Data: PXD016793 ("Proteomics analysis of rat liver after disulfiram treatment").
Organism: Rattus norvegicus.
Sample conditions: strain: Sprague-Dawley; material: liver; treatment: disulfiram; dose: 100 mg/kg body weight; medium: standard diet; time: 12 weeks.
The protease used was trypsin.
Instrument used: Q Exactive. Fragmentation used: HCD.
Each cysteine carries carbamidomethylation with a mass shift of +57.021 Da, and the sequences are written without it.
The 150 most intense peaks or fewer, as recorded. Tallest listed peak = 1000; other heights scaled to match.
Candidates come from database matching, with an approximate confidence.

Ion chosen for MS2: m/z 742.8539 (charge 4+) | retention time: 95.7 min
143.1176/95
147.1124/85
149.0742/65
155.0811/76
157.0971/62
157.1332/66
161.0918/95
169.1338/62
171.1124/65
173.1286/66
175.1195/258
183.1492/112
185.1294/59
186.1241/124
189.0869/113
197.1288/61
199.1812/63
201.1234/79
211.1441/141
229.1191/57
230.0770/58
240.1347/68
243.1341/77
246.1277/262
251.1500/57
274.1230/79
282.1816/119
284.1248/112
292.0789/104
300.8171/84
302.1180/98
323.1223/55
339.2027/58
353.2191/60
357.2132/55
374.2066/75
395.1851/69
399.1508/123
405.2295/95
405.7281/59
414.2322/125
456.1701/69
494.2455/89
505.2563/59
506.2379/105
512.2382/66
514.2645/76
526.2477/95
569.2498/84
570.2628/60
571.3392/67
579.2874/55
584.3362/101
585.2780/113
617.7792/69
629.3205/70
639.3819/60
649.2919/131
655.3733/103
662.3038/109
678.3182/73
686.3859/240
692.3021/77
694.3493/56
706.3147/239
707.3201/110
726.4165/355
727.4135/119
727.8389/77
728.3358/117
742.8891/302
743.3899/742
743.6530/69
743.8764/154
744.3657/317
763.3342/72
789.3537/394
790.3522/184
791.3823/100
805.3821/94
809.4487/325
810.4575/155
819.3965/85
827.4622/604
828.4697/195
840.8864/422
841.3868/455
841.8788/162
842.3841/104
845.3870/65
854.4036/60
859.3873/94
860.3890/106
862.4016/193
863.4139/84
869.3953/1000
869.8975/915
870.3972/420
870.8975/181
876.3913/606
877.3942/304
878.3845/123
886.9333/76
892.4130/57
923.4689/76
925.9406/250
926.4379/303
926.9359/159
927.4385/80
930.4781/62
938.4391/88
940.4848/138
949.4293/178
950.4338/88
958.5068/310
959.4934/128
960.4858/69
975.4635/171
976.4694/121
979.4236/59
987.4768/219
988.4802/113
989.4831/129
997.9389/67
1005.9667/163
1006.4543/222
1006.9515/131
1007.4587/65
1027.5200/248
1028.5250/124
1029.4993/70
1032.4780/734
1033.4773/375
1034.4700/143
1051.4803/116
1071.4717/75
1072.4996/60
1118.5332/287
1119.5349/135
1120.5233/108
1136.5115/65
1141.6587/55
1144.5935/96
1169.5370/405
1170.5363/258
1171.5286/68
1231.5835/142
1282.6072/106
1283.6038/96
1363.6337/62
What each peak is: no assignments
Top candidate: unidentified